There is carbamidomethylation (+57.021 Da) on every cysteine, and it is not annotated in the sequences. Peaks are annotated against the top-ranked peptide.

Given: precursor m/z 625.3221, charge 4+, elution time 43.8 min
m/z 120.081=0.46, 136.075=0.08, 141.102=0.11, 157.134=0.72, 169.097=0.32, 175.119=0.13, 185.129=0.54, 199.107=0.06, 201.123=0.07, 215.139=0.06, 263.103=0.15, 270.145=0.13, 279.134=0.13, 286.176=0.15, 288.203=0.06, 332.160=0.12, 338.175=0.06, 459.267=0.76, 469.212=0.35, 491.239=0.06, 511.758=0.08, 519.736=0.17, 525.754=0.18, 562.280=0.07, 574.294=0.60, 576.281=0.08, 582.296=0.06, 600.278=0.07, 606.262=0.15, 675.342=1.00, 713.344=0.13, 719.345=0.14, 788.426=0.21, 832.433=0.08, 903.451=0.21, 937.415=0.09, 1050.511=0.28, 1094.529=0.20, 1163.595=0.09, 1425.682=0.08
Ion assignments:
  120.081 F immonium
  136.075 Y immonium
  141.102 int PA-CO
  157.134 a2
  169.097 int PA
  175.119 y1
  185.129 b2
  199.107 int TP
  215.139 int IT
  263.103 int FD
  270.145 int TPA
  279.134 y5-NH3²⁺
  286.176 b3
  288.203 y2
  332.160 int PAY
  338.175 y6²⁺
  459.267 y4
  491.239 int PANHA
  574.294 y5
  606.262 int PANHAD
  675.342 y6
  788.426 y7
  903.451 y8
Hits:
* AITPAYPANHADIIFDITDGNLR - almost certain
Chemical formula: C112H172N30O35
Theoretical neutral mass: 2497.2601 Da
Precursor mass error: -0.3 ppm
Explained intensity: 74%
Cleavages seen: 9 of 22
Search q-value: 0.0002
Order not shown by the fragments: A1-I2, P4-F15, G20-N21

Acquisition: Proteins were digested with trypsin. The measurements were made on Q Exactive.